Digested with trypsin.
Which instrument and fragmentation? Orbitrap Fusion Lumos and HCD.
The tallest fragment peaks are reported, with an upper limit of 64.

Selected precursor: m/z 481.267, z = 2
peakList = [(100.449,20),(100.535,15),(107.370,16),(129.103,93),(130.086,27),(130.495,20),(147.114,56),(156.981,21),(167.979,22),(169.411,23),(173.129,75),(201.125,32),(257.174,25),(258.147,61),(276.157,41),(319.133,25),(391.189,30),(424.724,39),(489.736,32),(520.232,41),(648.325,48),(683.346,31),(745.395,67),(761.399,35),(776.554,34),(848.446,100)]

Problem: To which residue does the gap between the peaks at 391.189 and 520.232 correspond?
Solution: Subtraction gives 129.043, which matches the residue mass of glutamate (E) (129.043).

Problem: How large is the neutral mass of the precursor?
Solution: (m/z − 1.00728) × 2 = 960.519 Da.

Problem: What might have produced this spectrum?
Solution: ISLKEDEK
Est. probability: 99%
Other contenders: n/a

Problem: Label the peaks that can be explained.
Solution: y1 = 147.11; y2 = 276.16; y3 = 391.19; y4 = 520.23; y5 = 648.33; y7 = 848.45; y7^2 = 424.72; b2 = 201.13; y1-H2O = 129.10; y1-NH3 = 130.09; y2-H2O = 258.15; a2 = 173.13